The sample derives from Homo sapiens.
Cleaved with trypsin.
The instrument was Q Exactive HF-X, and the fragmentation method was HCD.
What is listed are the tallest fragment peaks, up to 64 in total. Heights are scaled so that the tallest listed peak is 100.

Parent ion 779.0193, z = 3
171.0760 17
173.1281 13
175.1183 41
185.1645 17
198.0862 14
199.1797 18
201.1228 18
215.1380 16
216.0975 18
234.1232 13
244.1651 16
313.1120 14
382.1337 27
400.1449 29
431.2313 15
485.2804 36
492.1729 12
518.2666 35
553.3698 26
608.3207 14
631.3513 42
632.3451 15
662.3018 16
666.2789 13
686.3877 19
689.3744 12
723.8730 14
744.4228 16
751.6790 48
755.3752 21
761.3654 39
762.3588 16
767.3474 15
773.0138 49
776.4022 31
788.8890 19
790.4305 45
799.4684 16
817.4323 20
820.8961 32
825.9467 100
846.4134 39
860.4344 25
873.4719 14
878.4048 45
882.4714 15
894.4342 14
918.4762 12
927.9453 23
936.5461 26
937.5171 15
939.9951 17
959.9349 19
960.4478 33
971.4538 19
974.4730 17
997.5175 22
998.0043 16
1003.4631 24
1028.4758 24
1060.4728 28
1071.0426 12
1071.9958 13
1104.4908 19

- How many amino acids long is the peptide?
  It contains 20 residues.

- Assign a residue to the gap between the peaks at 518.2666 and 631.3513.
  Measured gap 113.0847 versus residue mass 113.0841: a match to leucine or isoleucine (L/I).

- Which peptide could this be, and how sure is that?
  QSNSYDMFM(ox)RGEEILSGAQR
How sure: 90%
Next best: QSNSYDM(ox)FMRGEEILSGAQR 5%
Same sequence; the site is what is uncertain.

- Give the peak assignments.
  p-H2O+++ at 773.0138 | y15++ at 878.4048 | y6 at 631.3513 | y1 at 175.1183 | y15-CH4SO++ at 846.4134 | y5 at 518.2666 | y14++ at 820.8961 | b4-NH3 at 400.1449 | y18++ at 1060.4728 | y18-CH4SO++ at 1028.4758 | y17++ at 1003.4631 | y13++ at 755.3752 | y16++ at 959.9349 | y14-CH4SO++ at 788.8890 | y17-CH4SO++ at 971.4538 | b2 at 216.0975 | y7 at 744.4228 | y4 at 431.2313 | y11++ at 608.3207 | b2-H2O at 198.0862 | b3-NH3 at 313.1120 | y8 at 873.4719
Likely also present: TSKETDVVNFDDIASSENLLHLTANRPK, 4+, precursor 779.40. Ions: y2 at 244.1651 | y6 at 686.3877 | b7 at 761.3654 | y7 at 799.4684 | b8 at 860.4344 | b9 at 974.4730